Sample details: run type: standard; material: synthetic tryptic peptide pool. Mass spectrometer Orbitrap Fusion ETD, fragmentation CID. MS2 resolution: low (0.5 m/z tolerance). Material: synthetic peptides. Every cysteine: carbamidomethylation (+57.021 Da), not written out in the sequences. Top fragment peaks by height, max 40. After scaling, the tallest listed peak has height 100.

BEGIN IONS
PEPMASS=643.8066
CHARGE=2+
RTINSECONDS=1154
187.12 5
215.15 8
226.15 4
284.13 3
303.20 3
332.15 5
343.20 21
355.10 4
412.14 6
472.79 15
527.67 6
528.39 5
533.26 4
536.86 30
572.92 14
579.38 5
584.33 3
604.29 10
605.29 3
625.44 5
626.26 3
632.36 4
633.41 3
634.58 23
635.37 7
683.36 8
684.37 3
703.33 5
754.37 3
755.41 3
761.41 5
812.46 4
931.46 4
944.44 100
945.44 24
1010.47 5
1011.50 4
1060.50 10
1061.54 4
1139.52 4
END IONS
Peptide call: DVQPGSVADRDQ [90%]
Modified residues: none
Mass error: +6.8 ppm
Backbone bonds with an ion: 5 of 11
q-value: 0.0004
Precursor neutral mass: 1285.599 Da
Specificity: one end was not made by the enzyme
Peak identities:
944.44  y9
536.86  y10^2+
945.44  y9 13C
634.58  prec-H2O^2+
343.20  b3
472.79  y9^2+
604.29  y5
215.15  b2
683.36  b7
187.12  a2
703.33  y6
533.26  y4
684.37  b7 13C
584.33  b6
754.37  b8
605.29  y5 13C